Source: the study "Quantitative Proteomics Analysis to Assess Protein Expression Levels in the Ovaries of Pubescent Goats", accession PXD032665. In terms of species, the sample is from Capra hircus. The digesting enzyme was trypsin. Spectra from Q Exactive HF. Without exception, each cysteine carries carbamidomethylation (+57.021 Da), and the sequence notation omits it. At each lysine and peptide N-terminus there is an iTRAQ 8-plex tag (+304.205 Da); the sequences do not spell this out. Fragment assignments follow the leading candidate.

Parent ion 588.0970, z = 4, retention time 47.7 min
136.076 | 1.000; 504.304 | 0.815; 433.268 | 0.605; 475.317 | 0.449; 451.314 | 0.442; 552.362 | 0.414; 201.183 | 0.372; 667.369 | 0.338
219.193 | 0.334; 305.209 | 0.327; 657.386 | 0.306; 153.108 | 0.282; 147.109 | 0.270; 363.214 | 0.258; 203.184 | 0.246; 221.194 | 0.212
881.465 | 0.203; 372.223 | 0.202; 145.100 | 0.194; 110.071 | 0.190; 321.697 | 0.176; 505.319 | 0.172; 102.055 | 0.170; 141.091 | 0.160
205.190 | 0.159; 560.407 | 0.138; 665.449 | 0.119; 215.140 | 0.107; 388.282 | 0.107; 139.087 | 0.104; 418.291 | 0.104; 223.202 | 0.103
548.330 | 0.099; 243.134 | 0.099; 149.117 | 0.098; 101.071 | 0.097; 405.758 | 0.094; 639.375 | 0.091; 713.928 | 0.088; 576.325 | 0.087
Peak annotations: 451.31 y1 +K, 552.36 y2 +T, 665.45 y3 +L, 433.27 b1 +Q, 504.30 b2 +A, 667.37 b3 +Y, 881.47 b5 +VD, 657.39 b6++ +K, 713.93 b7++ +L, 639.38 a3, 215.14 internal LT, 243.13 internal LE, 548.33 internal DK, 101.07 imm(Q), 102.06 imm(E), 136.08 imm(Y), 305.21 intact tag
Plausible peptides:
#1 QAYVDKLEELTK (prob. 99%)
Elemental formula: C85[13C]21H177N24[15N]3O31
Monoisotopic mass: 2348.3719 Da
Mass error: -5.5 ppm
Order not shown by the fragments: V4-D5